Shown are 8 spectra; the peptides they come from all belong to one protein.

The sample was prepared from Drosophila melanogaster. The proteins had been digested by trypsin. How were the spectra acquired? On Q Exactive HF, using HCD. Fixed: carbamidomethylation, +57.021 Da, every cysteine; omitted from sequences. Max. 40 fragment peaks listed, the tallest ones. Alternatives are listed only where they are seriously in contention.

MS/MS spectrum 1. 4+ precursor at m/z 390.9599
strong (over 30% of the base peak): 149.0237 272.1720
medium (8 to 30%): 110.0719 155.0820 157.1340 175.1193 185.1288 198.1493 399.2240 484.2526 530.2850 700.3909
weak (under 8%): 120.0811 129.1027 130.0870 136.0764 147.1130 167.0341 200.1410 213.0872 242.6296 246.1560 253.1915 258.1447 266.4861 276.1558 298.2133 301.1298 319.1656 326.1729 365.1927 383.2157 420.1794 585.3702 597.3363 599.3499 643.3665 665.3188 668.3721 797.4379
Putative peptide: NLHYHVPGIFHAR
How sure: near certain, 99%
Fragment ions:
m/z 110.0719: imm. H
m/z 120.0811: imm. F
m/z 136.0764: imm. Y
m/z 175.1193: y1
m/z 200.1410: a2
m/z 246.1560: y2
m/z 266.4861: y7+++
m/z 365.1927: b3
m/z 383.2157: y3
m/z 399.2240: y7++
m/z 530.2850: y4
m/z 643.3665: y5
m/z 665.3188: b5
m/z 700.3909: y6
m/z 797.4379: y7
Probable co-eluting peptide: LALPDPR (2+), giving b2 185.1288, y2 272.1720, b3 298.2133, y4 484.2526, y5 597.3363, y6 668.3721

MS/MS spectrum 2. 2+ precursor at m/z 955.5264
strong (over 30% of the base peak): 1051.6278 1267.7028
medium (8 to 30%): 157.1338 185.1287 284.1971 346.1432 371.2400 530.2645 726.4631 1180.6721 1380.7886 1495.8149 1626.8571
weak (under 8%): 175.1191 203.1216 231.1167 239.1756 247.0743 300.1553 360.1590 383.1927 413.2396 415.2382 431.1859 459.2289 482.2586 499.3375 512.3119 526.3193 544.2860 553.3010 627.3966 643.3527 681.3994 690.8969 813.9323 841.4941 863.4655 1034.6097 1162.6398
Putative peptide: ALVMDISEPLDVQKPVR
How sure: near certain, 99%
Fragment ions:
m/z 157.1338: a2
m/z 175.1191: y1
m/z 185.1287: b2
m/z 203.1216: internal-VM-CO
m/z 231.1167: internal-VM
m/z 247.0743: internal-MD
m/z 284.1971: b3
m/z 346.1432: internal-VMD
m/z 360.1590: internal-MDI
m/z 371.2400: y3
m/z 415.2382: b4
m/z 459.2289: internal-LVMD
m/z 499.3375: y4
m/z 526.3193: y9++
m/z 530.2645: b5
m/z 553.3010: internal-PLDVQ
m/z 627.3966: y5
m/z 643.3527: b6
m/z 690.8969: y12++
m/z 726.4631: y6
m/z 813.9323: y14++
m/z 841.4941: y7
m/z 863.4655: y15++
m/z 1034.6097: y9-NH3
m/z 1051.6278: y9
m/z 1180.6721: y10
m/z 1267.7028: y11
m/z 1380.7886: y12
m/z 1495.8149: y13
m/z 1626.8571: y14

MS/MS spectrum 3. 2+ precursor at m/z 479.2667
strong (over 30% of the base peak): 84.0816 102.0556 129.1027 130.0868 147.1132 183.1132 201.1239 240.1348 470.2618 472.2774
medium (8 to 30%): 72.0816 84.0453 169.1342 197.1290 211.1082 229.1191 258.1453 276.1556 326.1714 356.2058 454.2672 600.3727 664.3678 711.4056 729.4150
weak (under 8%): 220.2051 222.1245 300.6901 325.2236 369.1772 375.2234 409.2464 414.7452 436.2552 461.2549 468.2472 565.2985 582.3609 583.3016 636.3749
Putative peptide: EVEKPVEK
How sure: near certain, 99%
Fragment ions:
m/z 72.0816: imm. V
m/z 84.0453: imm. E-H2O
m/z 84.0816: imm. K-NH3
m/z 102.0556: a1
m/z 129.1027: y1-H2O
m/z 130.0868: y1-NH3
m/z 147.1132: y1
m/z 169.1342: internal-PV-CO
m/z 197.1290: internal-PV
m/z 201.1239: a2
m/z 211.1082: b2-H2O
m/z 229.1191: b2
m/z 258.1453: y2-H2O
m/z 276.1556: y2
m/z 300.6901: y5++
m/z 325.2236: internal-KPV
m/z 326.1714: internal-PVE
m/z 356.2058: y6-H2O++
m/z 375.2234: y3
m/z 414.7452: y7++
m/z 454.2672: y4-H2O
m/z 468.2472: b4-H2O
m/z 470.2618: prec-H2O++
m/z 472.2774: y4
m/z 565.2985: b5-H2O
m/z 582.3609: y5-H2O
m/z 600.3727: y5
m/z 664.3678: b6-H2O
m/z 711.4056: y6-H2O
m/z 729.4150: y6

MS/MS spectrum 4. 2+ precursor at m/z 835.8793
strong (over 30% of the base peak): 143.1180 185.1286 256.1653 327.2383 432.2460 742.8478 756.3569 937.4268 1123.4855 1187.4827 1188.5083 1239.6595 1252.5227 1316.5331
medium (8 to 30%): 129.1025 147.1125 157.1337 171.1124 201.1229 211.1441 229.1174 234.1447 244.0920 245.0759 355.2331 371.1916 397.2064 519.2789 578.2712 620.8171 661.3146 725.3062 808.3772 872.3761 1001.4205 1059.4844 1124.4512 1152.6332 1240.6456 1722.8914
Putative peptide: IAAVEGEEFM(ox)QQM(ox)R
How sure: near certain, 99%
Fragment ions:
m/z 157.1337: a2
m/z 185.1286: b2
m/z 256.1653: b3
m/z 327.2383: a4
m/z 355.2331: b4
m/z 371.1916: internal-AAVE
m/z 578.2712: y4
m/z 725.3062: y5
m/z 808.3772: y6-CH4SO
m/z 872.3761: y6
m/z 1001.4205: y7
m/z 1123.4855: y9-CH4SO
m/z 1187.4827: y9
m/z 1252.5227: y10-CH4SO
m/z 1316.5331: y10
Probable co-eluting peptide: TVEELRPEVVSPTSK (2+), giving y1 147.1125, b2 201.1229, y2 234.1447, y4 432.2460, y5 519.2789, b10 1152.6332, b11 1239.6595

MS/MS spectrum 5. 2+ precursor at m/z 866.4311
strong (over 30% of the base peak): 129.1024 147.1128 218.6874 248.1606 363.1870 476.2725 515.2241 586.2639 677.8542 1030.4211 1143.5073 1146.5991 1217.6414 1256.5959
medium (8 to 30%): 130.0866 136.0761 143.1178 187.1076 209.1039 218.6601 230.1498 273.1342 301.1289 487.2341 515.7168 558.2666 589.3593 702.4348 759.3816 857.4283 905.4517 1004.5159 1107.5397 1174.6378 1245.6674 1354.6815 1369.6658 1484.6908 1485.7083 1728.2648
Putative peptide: DVYHASQNDLILDTK
How sure: near certain, 99%
Fragment ions:
m/z 129.1024: y1-H2O
m/z 130.0866: y1-NH3
m/z 136.0761: imm. Y
m/z 147.1128: y1
m/z 187.1076: a2
m/z 209.1039: internal-HA
m/z 230.1498: y2-H2O
m/z 248.1606: y2
m/z 273.1342: internal-YH-CO
m/z 301.1289: internal-YH
m/z 363.1870: y3
m/z 476.2725: y4
m/z 515.2241: b4
m/z 515.7168: b9++
m/z 558.2666: a5
m/z 586.2639: b5
m/z 589.3593: y5
m/z 677.8542: y12++
m/z 702.4348: y6
m/z 759.3816: y13++
m/z 857.4283: prec-H2O++
m/z 1030.4211: b9
m/z 1143.5073: b10
m/z 1146.5991: y10
m/z 1217.6414: y11
m/z 1256.5959: b11
m/z 1354.6815: y12
m/z 1369.6658: b12
m/z 1484.6908: b13

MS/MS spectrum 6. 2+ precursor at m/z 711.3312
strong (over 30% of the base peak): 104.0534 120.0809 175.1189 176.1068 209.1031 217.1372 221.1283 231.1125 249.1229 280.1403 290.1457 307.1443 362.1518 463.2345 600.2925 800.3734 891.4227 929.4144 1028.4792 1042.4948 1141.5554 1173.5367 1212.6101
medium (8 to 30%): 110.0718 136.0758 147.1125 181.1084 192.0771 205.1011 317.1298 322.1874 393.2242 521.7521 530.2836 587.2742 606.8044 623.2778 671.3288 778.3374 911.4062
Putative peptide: FTMLEEAHGVCK
How sure: near certain, 99%
Fragment ions:
m/z 104.0534: imm. M
m/z 110.0718: imm. H
m/z 120.0809: imm. F
m/z 147.1125: y1
m/z 181.1084: internal-AH-CO
m/z 209.1031: internal-AH
m/z 221.1283: a2
m/z 231.1125: b2-H2O
m/z 249.1229: b2
m/z 307.1443: y2
m/z 317.1298: internal-GVC
m/z 362.1518: b3-H2O
m/z 463.2345: y4
m/z 521.7521: y9++
m/z 587.2742: y10++
m/z 600.2925: y5
m/z 671.3288: y6
m/z 800.3734: y7
m/z 911.4062: y8-H2O
m/z 929.4144: y8
m/z 1042.4948: y9
m/z 1173.5367: y10

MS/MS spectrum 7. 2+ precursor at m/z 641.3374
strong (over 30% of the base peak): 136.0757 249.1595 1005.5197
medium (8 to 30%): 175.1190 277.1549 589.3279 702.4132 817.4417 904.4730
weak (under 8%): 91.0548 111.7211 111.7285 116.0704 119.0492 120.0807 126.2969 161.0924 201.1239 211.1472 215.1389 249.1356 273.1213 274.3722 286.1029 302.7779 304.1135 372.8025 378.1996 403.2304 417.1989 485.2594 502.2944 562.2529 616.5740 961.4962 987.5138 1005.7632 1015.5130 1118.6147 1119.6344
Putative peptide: YITSDLSVIDR
How sure: near certain, 99%
Fragment ions:
m/z 136.0757: imm. Y
m/z 175.1190: y1
m/z 201.1239: internal-LS
m/z 215.1389: internal-IT
m/z 249.1595: a2
m/z 273.1213: y2-NH3
m/z 277.1549: b2
m/z 286.1029: internal-TSD-H2O
m/z 304.1135: internal-TSD
m/z 378.1996: b3
m/z 403.2304: y3
m/z 417.1989: internal-ITSD
m/z 502.2944: y4
m/z 562.2529: b5-H2O
m/z 589.3279: y5
m/z 702.4132: y6
m/z 817.4417: y7
m/z 904.4730: y8
m/z 987.5138: y9-H2O
m/z 1005.5197: y9
m/z 1118.6147: y10

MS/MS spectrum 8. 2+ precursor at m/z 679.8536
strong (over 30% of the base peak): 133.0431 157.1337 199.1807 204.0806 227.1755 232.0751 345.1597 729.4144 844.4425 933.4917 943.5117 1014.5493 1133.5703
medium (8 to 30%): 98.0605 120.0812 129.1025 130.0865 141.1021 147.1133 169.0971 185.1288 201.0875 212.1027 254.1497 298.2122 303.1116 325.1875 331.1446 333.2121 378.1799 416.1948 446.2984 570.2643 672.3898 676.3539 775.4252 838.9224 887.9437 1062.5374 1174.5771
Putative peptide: LACAVDGPELSVK
How sure: near certain, 99%
Fragment ions:
m/z 129.1025: y1-H2O
m/z 130.0865: y1-NH3
m/z 133.0431: imm. C(cam)
m/z 147.1133: y1
m/z 157.1337: a2
m/z 185.1288: b2
m/z 204.0806: internal-AC-CO
m/z 232.0751: internal-AC
m/z 303.1116: internal-ACA
m/z 331.1446: internal-CAV
m/z 333.2121: y3
m/z 345.1597: b3
m/z 416.1948: b4
m/z 446.2984: y4
m/z 672.3898: y6
m/z 729.4144: y7
m/z 844.4425: y8
m/z 943.5117: y9
m/z 1014.5493: y10
m/z 1174.5771: y11
Probable co-eluting peptide: LIAEGTVTAEEVK (2+), giving b2 227.1755, b3 298.2122, y6 676.3539, y7 775.4252, y9 933.4917, y10 1062.5374, y11 1133.5703

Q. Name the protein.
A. Stretchin-Mlck, isoform R (Strn-Mlck, A1ZA73).